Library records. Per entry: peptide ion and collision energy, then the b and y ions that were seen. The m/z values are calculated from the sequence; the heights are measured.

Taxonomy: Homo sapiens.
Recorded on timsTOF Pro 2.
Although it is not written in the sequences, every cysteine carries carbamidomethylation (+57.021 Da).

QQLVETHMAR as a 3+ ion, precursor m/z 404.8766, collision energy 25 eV
308.1552 : 3354 "y5 2+"
372.6765 : 5668 "y6 2+"
377.1966 : 9999 "y3"
422.2107 : 4877 "y7 2+"
478.7527 : 3537 "y8 2+"
514.2555 : 8046 "y4"
519.7555 : 3840 "b9 2+"
615.3032 : 5302 "y5"
744.3458 : 7499 "y6"
843.4141 : 5668 "y7"
956.4982 : 2012 "y8"

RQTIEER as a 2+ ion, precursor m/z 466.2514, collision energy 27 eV
304.1616 : 9281 "y2"
386.2146 : 5761 "b3"
433.2041 : 4160 "y3"
499.2987 : 4079 "b4"
546.2882 : 3039 "y4"
628.3413 : 4560 "b5"
647.3359 : 9999 "y5"
757.3839 : 5122 "b6"
775.3945 : 4480 "y6"

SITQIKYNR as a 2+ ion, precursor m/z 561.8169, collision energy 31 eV
289.1619 : 3288 "y2"
302.1711 : 9999 "b3"
430.2296 : 3881 "b4"
452.2252 : 5395 "y3"
543.3137 : 7304 "b5"
580.3202 : 8222 "y4"
693.4042 : 2434 "y5"
821.4628 : 5986 "y6"
834.4720 : 1514 "b7"
922.5105 : 6840 "y7"

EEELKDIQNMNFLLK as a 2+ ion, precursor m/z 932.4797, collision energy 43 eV
260.1969 : 6430 "y2"
373.2809 : 4284 "y3"
388.1350 : 7426 "b3"
501.2191 : 6430 "b4"
629.3141 : 4284 "b5"
634.3923 : 8568 "y5"
744.3410 : 5571 "b6"
765.4327 : 3713 "y6"
857.4251 : 8715 "b7"
879.4757 : 8285 "y7"
985.4836 : 5000 "b8"
1120.6183 : 9286 "y9"
1235.6453 : 9999 "y10"
1344.6100 : 1857 "b11"
1604.7625 : 9428 "b13"

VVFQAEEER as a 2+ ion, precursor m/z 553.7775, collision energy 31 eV
304.1616 : 3391 "y2"
433.2041 : 1908 "y3"
474.2711 : 1661 "b4"
545.3082 : 1837 "b5"
562.2467 : 2544 "y4"
633.2839 : 9999 "y5"
761.3424 : 5971 "y6"
908.4108 : 9574 "y7"
1007.4792 : 1484 "y8"

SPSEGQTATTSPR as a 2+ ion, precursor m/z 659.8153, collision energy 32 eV
561.2991 : 9320 "y5"
586.2467 : 6440 "b6"
632.3362 : 9999 "y6"
733.3839 : 7118 "y7"
861.4424 : 8813 "y8"
918.4639 : 8305 "y9"
1134.5386 : 4238 "y11"